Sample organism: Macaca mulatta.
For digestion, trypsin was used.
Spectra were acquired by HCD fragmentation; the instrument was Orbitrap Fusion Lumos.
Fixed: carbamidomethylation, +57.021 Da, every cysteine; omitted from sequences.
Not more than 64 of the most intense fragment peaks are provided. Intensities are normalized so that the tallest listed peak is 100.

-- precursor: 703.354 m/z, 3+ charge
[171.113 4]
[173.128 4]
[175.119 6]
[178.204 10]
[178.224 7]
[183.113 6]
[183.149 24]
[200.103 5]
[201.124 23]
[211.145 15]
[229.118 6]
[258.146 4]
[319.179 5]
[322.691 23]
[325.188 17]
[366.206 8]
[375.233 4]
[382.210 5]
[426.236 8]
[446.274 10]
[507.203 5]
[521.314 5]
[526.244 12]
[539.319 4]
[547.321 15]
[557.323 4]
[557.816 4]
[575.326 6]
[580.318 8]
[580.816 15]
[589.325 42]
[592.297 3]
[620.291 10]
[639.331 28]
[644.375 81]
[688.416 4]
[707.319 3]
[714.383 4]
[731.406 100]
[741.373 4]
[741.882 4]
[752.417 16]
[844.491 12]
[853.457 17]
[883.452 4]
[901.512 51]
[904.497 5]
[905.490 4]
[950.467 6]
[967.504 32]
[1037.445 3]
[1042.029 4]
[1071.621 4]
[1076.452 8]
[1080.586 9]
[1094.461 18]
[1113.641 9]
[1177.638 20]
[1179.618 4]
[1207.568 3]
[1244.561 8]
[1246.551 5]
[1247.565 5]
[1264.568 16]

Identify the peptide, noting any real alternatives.
AGAFCLSQDSGLGISPTASLR (prob. 99%)

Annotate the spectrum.
ion	m/z
y1	175.12
y3	375.23
y4	446.27
y5	547.32
y6	644.38
y6++	322.69
y7	731.41
y7++	366.21
y8	844.49
y9	901.51
y11	1071.62
b3	200.10
b5	507.20
b6	620.29
b7	707.32
b10	1037.45
b11	1094.46
b13	1264.57
y7-NH3	714.38
b11-H2O	1076.45
b13-H2O	1246.55
int. GL	171.11
int. LS-CO	173.13
int. LS-H2O	183.11
int. LS	201.12
int. SGL	258.15
b13-H2O isotope	1247.57

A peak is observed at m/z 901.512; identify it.
Ion: y9. m/z: 901.512. Corresponds to the last 9 residues (GISPTASLR), charge 1+.